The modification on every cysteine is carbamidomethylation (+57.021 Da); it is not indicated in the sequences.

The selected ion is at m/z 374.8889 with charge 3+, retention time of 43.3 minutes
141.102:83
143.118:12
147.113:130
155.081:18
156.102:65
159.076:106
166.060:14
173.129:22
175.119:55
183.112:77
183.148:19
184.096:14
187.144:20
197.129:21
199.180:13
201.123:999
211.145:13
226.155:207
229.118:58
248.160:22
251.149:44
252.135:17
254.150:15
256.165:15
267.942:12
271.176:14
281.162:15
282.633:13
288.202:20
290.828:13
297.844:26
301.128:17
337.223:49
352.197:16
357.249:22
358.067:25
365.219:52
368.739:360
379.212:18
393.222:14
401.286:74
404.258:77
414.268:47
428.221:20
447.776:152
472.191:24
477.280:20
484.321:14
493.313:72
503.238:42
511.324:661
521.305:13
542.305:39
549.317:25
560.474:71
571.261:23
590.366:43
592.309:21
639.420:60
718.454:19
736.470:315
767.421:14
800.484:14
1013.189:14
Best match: DISAPKPGPLK, firm
Elemental formula: C51H87N13O15 | Error: +0.4 ppm | Explained intensity: 73% | Protein's organism: Homo sapiens | Order not shown by the fragments: D1-I2, P9-L10
Labelled peaks: 147.113 y(1)+ | 155.081 internal PG | 159.076 internal SA | 183.148 internal PL-CO | 201.123 a(2)+ | 211.145 internal PL | 226.155 internal PK | 229.118 b(2)+ | 252.135 internal PGP | 256.165 y(5)++ | 357.249 y(3)+ | 365.219 internal PGPL | 368.739 y(7)++ | 404.258 y(8)++ | 414.268 y(4)+ | 447.776 y(9)++ | 477.280 internal PKPGP | 511.324 y(5)+ | 590.366 internal PKPGPL | 639.420 y(6)+ | 736.470 y(7)+

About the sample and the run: Sampled organism(s): Homo sapiens. Sample conditions: strain: NB4; material: cells; medium: RPMI-1640; method: label-free nanoLC-MS/MS, Q Exactive, Top10 HCD. The proteins had been digested by trypsin. The peptide ions were fragmented by HCD.